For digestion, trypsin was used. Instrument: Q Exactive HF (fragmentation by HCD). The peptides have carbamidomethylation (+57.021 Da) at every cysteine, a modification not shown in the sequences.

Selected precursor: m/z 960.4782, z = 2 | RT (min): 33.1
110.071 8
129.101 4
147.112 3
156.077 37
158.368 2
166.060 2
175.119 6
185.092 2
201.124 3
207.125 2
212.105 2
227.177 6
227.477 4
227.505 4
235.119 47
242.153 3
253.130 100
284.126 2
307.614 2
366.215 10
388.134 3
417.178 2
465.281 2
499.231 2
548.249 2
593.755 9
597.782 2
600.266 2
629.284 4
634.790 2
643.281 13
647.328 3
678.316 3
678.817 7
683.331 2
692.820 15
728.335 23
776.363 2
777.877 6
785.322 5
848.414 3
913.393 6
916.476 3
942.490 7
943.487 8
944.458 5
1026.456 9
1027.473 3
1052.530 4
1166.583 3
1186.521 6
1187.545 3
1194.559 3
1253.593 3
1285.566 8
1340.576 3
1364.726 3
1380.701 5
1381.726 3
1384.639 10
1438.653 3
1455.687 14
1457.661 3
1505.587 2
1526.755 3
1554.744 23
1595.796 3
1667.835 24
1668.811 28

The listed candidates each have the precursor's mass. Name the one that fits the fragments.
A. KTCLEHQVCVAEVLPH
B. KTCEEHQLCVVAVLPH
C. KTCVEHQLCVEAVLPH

B, namely KTCEEHQLCVVAVLPH. In terms of matched b and y ions, the counts are 9 for A, 18 for B and 11 for C.

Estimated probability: 99%
Ion assignments: H immonium = 110.071, y1 = 156.077, y2-H2O = 235.119, internal QL = 242.153, y2 = 253.130, y3 = 366.215, y4 = 465.281, b9²⁺ = 593.755, b10²⁺ = 643.281, b11²⁺ = 692.820, b12²⁺ = 728.335, b13²⁺ = 777.877, b6 = 785.322, b7 = 913.393, b8 = 1026.456, b9 = 1186.521, b10 = 1285.566, b11 = 1384.639, b12-NH3 = 1438.653, b12 = 1455.687, a13 = 1526.755, b13 = 1554.744, b14 = 1667.835